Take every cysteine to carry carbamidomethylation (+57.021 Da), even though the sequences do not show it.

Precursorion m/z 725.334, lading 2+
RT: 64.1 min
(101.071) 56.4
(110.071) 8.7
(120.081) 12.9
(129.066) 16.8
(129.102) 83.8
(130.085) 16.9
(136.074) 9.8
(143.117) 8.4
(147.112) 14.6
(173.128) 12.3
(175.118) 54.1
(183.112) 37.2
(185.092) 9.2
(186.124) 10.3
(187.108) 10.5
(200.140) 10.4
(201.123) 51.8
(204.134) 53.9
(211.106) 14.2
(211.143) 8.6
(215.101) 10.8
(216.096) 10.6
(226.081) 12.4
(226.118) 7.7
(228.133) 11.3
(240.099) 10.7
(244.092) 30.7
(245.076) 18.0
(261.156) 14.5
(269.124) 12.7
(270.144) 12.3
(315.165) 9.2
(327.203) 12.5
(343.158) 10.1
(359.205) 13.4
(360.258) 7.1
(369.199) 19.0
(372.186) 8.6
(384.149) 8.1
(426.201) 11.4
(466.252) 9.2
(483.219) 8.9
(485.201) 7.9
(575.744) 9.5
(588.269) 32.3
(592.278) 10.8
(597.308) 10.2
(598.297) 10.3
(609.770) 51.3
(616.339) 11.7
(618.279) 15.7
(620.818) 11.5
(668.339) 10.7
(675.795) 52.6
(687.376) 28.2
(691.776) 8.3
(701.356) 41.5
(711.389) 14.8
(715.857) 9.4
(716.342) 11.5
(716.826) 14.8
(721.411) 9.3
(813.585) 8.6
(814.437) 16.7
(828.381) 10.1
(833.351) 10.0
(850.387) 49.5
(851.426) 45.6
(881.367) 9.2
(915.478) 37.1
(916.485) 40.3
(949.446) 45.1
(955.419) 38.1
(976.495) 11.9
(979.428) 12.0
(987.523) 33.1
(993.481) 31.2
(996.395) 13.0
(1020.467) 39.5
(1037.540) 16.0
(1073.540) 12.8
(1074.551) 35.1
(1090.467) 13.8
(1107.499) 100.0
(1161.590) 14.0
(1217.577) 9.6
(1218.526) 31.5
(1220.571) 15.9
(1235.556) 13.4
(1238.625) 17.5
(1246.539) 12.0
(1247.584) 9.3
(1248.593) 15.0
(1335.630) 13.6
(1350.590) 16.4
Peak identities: y1 at 147.112; y2 at 204.134; y8 at 949.446; y9 at 1020.467; y10 at 1107.499; y11 at 1235.556; y11++ at 618.279; y12 at 1350.590; y12++ at 675.795; b2 at 215.101; b3 at 343.158; b9 at 955.419; b11 at 1246.539; y1-H2O at 129.102; y1-NH3 at 130.085; y2-H2O at 186.124; y7-NH3 at 833.351; y10-NH3 at 1090.467; y11-NH3 at 1218.526; y11-NH3++ at 609.770; b5-H2O at 483.219; a2 at 187.108; a3 at 315.165; p-NH3++ at 716.826; int AVG at 228.133; immonium Q at 101.071; immonium F at 120.081; immonium Y at 136.074
Candidates, best first:
  VDQSAVGFEYQGK plus a sodium ion in place of a proton (+21.982 Da), site not determined [probable]
Organism: Mus musculus

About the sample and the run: Organism: Mus musculus. Protein digestion was performed with trypsin. Instrument for these spectra: Q Exactive Plus.